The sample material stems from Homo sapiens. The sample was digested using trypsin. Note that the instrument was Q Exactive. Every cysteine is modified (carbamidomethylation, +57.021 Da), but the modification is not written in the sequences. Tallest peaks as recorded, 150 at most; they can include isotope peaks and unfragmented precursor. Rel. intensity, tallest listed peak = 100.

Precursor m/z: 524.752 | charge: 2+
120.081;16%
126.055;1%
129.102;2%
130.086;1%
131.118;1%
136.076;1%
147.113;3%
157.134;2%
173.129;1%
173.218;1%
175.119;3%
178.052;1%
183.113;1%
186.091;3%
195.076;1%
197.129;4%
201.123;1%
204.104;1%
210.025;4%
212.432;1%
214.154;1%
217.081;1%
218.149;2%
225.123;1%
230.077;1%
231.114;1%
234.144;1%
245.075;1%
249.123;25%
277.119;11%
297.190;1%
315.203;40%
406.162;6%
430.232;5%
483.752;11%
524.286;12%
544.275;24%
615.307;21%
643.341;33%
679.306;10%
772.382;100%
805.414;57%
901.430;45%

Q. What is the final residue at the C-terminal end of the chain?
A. Lysine, symbol K.

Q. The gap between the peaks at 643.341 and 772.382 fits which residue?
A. Here the gap is 129.041, a match for glutamate (E) with its residue mass of 129.043.

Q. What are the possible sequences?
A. FEEVNDPAK (secure, 99%)

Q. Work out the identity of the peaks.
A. imm(F) at 120.081; y1-H2O at 129.102; y1-NH3 at 130.086; y1 at 147.113; y2-NH3 at 201.123; y2 at 218.149; internal ND at 230.077; a2 at 249.123; b2 at 277.119; y3-H2O at 297.190; y3 at 315.203; b3 at 406.162; y4 at 430.232; y5 at 544.275; y6 at 643.341; y7 at 772.382; y8 at 901.430

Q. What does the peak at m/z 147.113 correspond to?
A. The peak at m/z 147.113 comes from y1, that is, the last residue (K), charge 1+.

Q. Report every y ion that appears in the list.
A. y1, y2, y3, y4, y5, y6, y7 and y8.

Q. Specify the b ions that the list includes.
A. b2 and b3.